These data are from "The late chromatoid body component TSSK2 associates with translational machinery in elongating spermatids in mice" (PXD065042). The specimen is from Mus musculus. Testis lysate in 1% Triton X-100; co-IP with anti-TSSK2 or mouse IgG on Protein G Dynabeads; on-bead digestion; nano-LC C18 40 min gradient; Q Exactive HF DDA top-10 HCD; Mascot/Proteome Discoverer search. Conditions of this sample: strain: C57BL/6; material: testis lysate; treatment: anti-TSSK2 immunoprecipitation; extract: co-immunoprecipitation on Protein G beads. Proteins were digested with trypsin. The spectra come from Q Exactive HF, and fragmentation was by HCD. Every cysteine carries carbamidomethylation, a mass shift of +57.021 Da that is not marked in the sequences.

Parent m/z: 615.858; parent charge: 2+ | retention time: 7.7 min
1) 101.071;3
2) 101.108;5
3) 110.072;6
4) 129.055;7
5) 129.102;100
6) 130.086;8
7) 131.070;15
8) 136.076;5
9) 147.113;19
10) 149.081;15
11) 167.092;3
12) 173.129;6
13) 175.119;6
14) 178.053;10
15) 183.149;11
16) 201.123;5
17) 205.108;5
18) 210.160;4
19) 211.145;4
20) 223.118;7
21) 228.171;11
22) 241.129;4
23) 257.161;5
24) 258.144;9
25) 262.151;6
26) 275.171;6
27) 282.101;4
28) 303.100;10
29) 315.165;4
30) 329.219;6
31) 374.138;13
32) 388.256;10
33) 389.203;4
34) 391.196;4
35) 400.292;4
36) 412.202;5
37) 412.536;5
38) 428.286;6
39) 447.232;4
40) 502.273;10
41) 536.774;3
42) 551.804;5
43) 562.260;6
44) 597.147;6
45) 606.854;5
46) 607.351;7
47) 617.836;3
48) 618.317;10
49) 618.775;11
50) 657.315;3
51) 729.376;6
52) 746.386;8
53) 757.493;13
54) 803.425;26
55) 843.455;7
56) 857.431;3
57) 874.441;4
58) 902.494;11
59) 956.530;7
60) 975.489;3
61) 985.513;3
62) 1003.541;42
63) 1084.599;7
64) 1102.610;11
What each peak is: 101.071 is Q immonium | 101.108 is a_1 | 129.102 is y_1-18 | 130.086 is y_1-17 | 147.113 is y_1 | 173.129 is int(VT-28) | 201.123 is int(VT) | 210.160 is b_2-18 | 211.145 is b_2-17 | 228.171 is b_2 | 257.161 is y_2-18 | 258.144 is y_2-17 | 275.171 is y_2 | 329.219 is b_3 | 388.256 is y_3 | 400.292 is a_4 | 428.286 is b_4 | 502.273 is y_9^2 | 551.804 is y_10^2 | 606.854 is precursor-18^2 | 607.351 is precursor-18^2 isotope | 729.376 is y_6-17 | 803.425 is y_7 | 843.455 is b_8 | 902.494 is y_8 | 1003.541 is y_9 | 1084.599 is b_10 | 1102.610 is y_10
Potential peptides:
1. KVTVGKDDIQK, 99%
Explained intensity: 59%; Backbone bonds with an ion: 7 of 10; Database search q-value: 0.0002; Observed mass: 1229.701 Da